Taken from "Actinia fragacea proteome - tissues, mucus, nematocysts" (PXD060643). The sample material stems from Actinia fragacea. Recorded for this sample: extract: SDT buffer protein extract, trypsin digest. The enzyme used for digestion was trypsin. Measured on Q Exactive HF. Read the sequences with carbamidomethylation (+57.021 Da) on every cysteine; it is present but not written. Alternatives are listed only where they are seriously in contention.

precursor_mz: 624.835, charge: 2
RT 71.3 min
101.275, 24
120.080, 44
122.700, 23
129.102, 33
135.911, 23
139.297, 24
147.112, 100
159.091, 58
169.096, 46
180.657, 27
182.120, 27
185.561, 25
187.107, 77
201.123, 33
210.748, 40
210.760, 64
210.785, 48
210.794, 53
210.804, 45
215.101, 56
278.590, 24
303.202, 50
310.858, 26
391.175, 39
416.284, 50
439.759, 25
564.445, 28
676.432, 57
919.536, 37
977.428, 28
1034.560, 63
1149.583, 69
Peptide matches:
* VDDGWFILGVK - secure, 99%
Mods: none; Explained intensity: 54%; Protein match: Uncharacterized protein LOC116288015 isoform X1 (LOC116288015, A0A6P8H4X7)
Matched peaks:
m/z 147.112: y1
m/z 303.202: y3
m/z 416.284: y4
m/z 676.432: y6
m/z 919.536: y8
m/z 1034.560: y9
m/z 1149.583: y10
m/z 215.101: b2
m/z 129.102: y1-18
m/z 187.107: a2
m/z 391.175: int(GWF)
m/z 120.080: Imm-F
m/z 159.091: Imm-W